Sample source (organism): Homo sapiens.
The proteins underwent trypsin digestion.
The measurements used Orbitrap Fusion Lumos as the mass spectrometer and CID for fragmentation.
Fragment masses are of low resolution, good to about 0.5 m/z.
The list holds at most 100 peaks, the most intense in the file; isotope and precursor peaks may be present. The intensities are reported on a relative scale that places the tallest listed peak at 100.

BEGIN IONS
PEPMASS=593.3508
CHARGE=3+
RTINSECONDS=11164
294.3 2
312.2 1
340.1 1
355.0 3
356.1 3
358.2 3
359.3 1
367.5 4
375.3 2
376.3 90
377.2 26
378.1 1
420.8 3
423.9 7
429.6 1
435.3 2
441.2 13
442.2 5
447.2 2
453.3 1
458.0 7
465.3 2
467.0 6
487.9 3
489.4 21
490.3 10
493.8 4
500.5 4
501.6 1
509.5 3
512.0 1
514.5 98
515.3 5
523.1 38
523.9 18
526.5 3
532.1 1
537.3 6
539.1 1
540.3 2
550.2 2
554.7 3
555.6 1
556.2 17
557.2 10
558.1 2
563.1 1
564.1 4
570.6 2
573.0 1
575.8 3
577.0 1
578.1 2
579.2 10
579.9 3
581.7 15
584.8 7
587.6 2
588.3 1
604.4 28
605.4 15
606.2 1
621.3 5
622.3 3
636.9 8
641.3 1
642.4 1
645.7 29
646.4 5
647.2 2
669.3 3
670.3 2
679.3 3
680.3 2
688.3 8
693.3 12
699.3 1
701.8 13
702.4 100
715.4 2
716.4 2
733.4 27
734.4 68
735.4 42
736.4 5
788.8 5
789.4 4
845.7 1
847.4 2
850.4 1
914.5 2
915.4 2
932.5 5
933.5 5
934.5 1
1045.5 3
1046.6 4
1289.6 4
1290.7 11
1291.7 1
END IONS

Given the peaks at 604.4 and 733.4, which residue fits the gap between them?
Observed difference: 129.0. Matching residue: glutamate (E). Residue mass: 129.0.

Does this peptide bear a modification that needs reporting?
Yes - a TMT 6/10/11-plex tag on the N-terminus and a TMT 6/10/11-plex tag on K11.

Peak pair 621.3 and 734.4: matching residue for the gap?
The spacing comes out at 113.1. That corresponds to leucine or isoleucine (L/I), residue mass 113.1.

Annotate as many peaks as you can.
b7-H2O 2+ (514.5), y1 (376.3), b4 (734.4), b4 iso1 (735.4), y7 2+ or b7 2+ (523.1), b9 2+ (645.7), y3 (604.4), y4 (733.4), y1 iso1 (377.2), y2 (489.4), b2-NH3 (441.2), b10 2+ (701.8), b10-H2O 2+ or b10-NH3 2+ (693.3), y8 2+ or b8-H2O 2+ (579.2), y5 2+ (423.9), b6 (932.5), b3 (621.3), b2-NH3 iso1 (442.2), b9 (1289.6), b7 (1045.5), b3 iso1 (622.3), b6-H2O (914.5)

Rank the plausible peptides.
[TMT6plex]-DLYLPTIEDIK[TMT6plex], firm

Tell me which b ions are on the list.
b3, b4, b6, b7, b9 and b10.

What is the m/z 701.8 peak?
The annotation at m/z 701.8 is b10 2+, which stands for the first 10 residues (DLYLPTIEDI), charge 2+.

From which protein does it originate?
Probable E3 ubiquitin-protein ligase HECTD4 (HECTD4, Q9Y4D8), residues 2311 to 2321.

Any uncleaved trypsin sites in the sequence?
No.